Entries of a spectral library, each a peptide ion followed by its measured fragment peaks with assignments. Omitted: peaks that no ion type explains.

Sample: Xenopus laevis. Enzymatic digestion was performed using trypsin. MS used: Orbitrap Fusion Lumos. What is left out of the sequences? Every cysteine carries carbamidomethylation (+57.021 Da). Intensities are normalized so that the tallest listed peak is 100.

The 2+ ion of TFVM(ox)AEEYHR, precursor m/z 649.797
<peaks>
- 120.080 | 21 (F immonium)
- 136.075 | 5 (Y immonium)
- 175.119 | 28 (y1)
- 221.128 | 100 (a2)
- 247.110 | 11 (internal VM(ox))
- 249.123 | 94 (b2)
- 312.178 | 9 (y2)
- 330.180 | 7 (b3-H2O)
- 348.192 | 13 (b3)
- 444.202 | 4 (y7-CH4SO^2+)
- 475.241 | 11 (y3)
- 476.205 | 13 (y7^2+)
- 493.739 | 13 (y8-CH4SO^2+)
- 495.228 | 7 (b4)
- 525.738 | 24 (y8^2+)
- 599.273 | 6 (y9^2+)
- 604.284 | 20 (y4)
- 617.794 | 18 (precursor-CH4SO^2+)
- 733.330 | 25 (y5)
- 804.363 | 66 (y6)
- 887.398 | 38 (y7-CH4SO)
- 951.398 | 47 (y7)
- 986.467 | 28 (y8-CH4SO)
- 1050.466 | 31 (y8)
</peaks>
Estimated probability: 0.99